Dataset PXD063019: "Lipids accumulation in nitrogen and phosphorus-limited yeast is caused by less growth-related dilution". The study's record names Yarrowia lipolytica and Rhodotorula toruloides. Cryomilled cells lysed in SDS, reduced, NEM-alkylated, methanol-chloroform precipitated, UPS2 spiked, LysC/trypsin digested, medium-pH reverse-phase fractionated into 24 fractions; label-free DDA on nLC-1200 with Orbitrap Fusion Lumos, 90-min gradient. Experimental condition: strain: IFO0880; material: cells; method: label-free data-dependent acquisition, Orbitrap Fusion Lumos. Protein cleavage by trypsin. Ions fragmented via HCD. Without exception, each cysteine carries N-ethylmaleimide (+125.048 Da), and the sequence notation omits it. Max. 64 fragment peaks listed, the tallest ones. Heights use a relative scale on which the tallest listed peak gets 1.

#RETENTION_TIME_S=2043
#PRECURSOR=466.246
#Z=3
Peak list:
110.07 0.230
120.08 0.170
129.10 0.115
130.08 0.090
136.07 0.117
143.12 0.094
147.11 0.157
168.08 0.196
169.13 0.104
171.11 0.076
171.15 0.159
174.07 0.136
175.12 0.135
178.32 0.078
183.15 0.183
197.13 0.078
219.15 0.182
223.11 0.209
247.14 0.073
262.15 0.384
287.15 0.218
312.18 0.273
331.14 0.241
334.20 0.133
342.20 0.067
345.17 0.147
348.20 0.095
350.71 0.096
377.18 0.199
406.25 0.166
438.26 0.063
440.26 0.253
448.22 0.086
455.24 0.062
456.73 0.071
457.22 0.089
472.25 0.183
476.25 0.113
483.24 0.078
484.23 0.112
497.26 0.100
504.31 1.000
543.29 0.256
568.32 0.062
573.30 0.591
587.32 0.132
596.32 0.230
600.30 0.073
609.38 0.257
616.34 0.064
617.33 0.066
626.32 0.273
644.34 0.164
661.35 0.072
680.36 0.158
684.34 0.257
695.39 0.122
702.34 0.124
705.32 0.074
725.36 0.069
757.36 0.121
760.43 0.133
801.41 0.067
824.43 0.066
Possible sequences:
1. VVM(ox)HLVEPVDSR (confidence 0.99)
Molecular formula: C60H101N17O19S
Bonds covered: 8 of 11
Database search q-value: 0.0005
Stretches of unproven order: V1-H4
Peak labels: 175.12: y1 | 262.15: y2 | 377.18: y3 | 476.25: y4 | 573.30: y5 | 287.15: y5 2+ | 702.34: y6 | 801.41: y7 | 483.24: b4 | 596.32: b5 | 695.39: b6 | 348.20: b6 2+ | 824.43: b7 | 684.34: y6-H2O | 171.15: a2 | 455.24: a4 | 568.32: a5 | 342.20: internal LVE | 497.26: internal VM(ox)HL | 110.07: H immonium